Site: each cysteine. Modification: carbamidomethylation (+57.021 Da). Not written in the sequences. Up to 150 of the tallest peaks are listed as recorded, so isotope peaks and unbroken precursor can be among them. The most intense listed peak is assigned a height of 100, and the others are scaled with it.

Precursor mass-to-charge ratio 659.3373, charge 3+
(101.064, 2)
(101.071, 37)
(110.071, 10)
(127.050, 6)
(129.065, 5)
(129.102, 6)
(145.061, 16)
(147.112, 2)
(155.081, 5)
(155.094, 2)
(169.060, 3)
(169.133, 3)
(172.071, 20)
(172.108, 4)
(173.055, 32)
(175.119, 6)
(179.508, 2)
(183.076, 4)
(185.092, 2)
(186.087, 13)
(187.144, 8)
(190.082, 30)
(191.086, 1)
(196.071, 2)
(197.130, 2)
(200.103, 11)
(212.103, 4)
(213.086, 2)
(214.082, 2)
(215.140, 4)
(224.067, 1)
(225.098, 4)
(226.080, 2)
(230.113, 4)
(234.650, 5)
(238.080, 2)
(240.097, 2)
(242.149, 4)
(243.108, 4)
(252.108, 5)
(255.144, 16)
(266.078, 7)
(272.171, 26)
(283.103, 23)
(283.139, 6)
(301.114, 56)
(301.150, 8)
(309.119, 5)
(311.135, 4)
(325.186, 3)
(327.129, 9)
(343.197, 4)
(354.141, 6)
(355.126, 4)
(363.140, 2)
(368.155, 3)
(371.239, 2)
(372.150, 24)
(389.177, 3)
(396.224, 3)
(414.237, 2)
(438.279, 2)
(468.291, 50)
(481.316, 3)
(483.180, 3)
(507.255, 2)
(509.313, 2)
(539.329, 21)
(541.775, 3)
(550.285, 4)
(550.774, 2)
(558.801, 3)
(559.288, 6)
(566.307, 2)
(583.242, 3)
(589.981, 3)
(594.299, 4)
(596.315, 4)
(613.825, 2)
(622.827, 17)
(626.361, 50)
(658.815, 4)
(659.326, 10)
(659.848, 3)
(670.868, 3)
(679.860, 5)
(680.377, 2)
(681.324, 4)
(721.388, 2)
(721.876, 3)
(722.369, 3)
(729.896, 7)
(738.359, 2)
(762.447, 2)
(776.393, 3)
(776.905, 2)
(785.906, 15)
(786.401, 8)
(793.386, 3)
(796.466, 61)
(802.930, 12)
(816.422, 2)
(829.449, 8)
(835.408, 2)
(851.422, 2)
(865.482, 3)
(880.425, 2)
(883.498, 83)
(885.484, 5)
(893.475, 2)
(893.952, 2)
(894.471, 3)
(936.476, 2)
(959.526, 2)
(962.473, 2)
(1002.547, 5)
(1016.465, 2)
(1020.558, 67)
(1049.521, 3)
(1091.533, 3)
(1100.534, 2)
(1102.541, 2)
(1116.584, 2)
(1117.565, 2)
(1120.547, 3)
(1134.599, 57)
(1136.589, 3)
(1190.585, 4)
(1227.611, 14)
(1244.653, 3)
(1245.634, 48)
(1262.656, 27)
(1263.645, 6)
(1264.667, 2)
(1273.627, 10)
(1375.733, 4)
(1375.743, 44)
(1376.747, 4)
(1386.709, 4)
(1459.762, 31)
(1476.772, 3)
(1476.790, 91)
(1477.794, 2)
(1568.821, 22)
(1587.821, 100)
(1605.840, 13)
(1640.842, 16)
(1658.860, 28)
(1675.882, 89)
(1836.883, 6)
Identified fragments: 101.071 [Q immonium]; 110.071 [H immonium]; 145.061 [a2]; 169.133 [int. PV-CO]; 172.108 [int. QA-CO]; 173.055 [b2]; 175.119 [y1]; 186.087 [int. GQ]; 187.144 [int. TL-CO]; 197.130 [int. PV]; 200.103 [int. QA]; 212.103 [int. QT-H2O]; 215.140 [int. TL]; 225.098 [int. HS]; 230.113 [int. QT]; 234.650 [y4++]; 242.149 [int. LQ]; 243.108 [int. QN]; 252.108 [int. NH]; 255.144 [y2-NH3]; 272.171 [y2]; 283.103 [b3-H2O]; 283.139 [int. AQT-H2O]; 301.114 [b3]; 301.150 [int. AQT]; 325.186 [int. QTL-H2O]; 343.197 [int. QTL]; 354.141 [b4-H2O]; 355.126 [b4-NH3]; 371.239 [y3]; 372.150 [b4]; 414.237 [int. AQTL]; 468.291 [y4]; 483.180 [b5-NH3]; 539.329 [y5]; 558.801 [y11-H2O++]; 559.288 [y11-NH3++]; 583.242 [b6-H2O]; 622.827 [y12-H2O++]; 626.361 [y6]; 679.860 [y13-NH3++]; 729.896 [y14-H2O++]; 796.466 [y8]; 802.930 [y15++]; 829.449 [y16-H2O++]; 865.482 [y9-H2O]; 883.498 [y9]; 893.475 [y17-H2O++]; 1002.547 [y10-H2O]; 1020.558 [y10]; 1116.584 [y11-H2O]; 1117.565 [y11-NH3]; 1134.599 [y11]; 1244.653 [y12-H2O]; 1245.634 [y12-NH3]; 1262.656 [y12]; 1375.743 [y13]; 1376.747 [y13 13C]; 1459.762 [y14-NH3]; 1476.790 [y14]; 1477.794 [y14 13C]; 1587.821 [y15-NH3]; 1658.860 [y16-NH3]; 1675.882 [y16]
Leading candidate: DGQAQTLQNHSGLSAPVPR (99%)
Mods: none
Calculated monoisotopic mass: 1974.9872 Da
Precursor error: +1.5 ppm
Share of listed intensity explained: 77%
Measured neutral mass: 1974.990 Da
Residues whose order the peaks leave open: D1-G2, G12-L13

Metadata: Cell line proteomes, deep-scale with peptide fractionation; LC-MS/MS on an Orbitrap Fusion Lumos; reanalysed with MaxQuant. The peptides result from digestion with trypsin. The instrument used was Orbitrap Fusion Lumos.